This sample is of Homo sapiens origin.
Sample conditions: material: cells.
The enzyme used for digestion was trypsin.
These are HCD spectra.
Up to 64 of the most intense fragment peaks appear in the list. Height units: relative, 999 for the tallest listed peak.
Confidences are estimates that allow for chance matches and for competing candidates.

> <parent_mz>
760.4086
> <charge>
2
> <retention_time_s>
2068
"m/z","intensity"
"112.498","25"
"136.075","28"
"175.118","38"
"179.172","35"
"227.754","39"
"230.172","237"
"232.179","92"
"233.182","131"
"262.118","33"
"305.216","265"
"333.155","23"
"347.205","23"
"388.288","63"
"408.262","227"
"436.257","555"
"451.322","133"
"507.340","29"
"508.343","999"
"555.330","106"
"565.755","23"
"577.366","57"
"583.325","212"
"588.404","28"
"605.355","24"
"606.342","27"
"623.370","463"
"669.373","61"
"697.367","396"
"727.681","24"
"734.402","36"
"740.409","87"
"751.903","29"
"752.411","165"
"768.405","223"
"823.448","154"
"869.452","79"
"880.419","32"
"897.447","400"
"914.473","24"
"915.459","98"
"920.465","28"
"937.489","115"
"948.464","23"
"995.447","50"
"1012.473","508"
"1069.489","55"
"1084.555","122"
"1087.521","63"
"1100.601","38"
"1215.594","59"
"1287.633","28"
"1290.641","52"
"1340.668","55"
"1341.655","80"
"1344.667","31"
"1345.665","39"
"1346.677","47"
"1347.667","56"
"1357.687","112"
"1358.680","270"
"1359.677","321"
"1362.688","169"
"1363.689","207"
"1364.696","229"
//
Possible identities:
1. (+304.21)-MFNAEN(+0.98)GK(+304.21)	confident, 99%
Mods: a TMTpro tag on the N-terminus, deamidation on N6 and a TMTpro tag on K8 | Formula: C54[13C]14H108N12[15N]4O20S | Explained intensity: 66% | Protein match: Transaldolase (TALDO1, P37837) | Organism: Homo sapiens | Neutral mass: 1518.803 Da
Ions assigned:
451.32,y1 +K(+304.21)
508.34,y2 +G
623.37,y3 +N(+0.98)
752.41,y4 +E
823.45,y5 +A
937.49,y6 +N
1084.56,y7 +F
436.26,b1 +(+304.21)-M
583.33,b2 +F
697.37,b3 +N
768.41,b4 +A
897.45,b5 +E
1012.47,b6 +N(+0.98)
1069.49,b7 +G
605.36,y3-H2O
606.34,y3-NH3
734.40,y4-H2O
920.47,y6-NH3
880.42,b5-NH3
995.45,b6-NH3
408.26,a1
555.33,a2
669.37,a3
740.41,a4
869.45,a5
262.12,int. FN
333.16,int. FNA
305.22,whole tag